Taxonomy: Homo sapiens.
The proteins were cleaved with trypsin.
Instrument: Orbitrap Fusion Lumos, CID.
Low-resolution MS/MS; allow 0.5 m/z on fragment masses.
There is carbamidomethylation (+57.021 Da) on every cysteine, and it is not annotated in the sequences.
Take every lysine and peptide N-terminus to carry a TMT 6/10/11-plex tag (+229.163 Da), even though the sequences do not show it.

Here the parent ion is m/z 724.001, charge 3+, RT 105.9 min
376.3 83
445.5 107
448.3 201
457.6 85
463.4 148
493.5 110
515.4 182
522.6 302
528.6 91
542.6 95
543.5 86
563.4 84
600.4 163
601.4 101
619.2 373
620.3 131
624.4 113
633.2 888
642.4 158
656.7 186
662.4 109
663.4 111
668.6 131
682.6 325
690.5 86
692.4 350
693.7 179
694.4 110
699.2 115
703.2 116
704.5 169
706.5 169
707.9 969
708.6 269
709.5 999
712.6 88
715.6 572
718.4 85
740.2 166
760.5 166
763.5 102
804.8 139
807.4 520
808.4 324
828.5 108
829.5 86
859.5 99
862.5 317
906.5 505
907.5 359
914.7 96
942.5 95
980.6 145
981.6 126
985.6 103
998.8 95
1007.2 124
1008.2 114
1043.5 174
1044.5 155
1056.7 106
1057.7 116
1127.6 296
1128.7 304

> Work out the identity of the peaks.
448.3: y3, 563.4: y4, 692.4: y5, 807.4: y6, 1043.5: y8, 522.6: y8^2, 704.5: y11^2, 828.5: y13^2, 515.4: b3, 662.4: b4, 763.5: b5, 980.6: b7, 1127.6: b8, 633.2: b9^2, 682.6: b10^2, 740.2: b11^2, 998.8: b15^2, 906.5: y7 or y15^2, 718.4: precursor-H2O^3, 808.4: y6 iso1

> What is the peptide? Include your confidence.
EVGFTCGFHVDEDCLR [firm]

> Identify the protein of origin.
Probable tRNA (uracil-O(2)-)-methyltransferase (TRMT44, Q8IYL2), residues 477 to 492.

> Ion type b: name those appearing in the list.
b3, b4, b5, b7, b8, b9, b10, b11 and b15.

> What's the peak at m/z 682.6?
The ion b10^2 accounts for m/z 682.6: the first 10 residues (EVGFTCGFHV), charge 2+.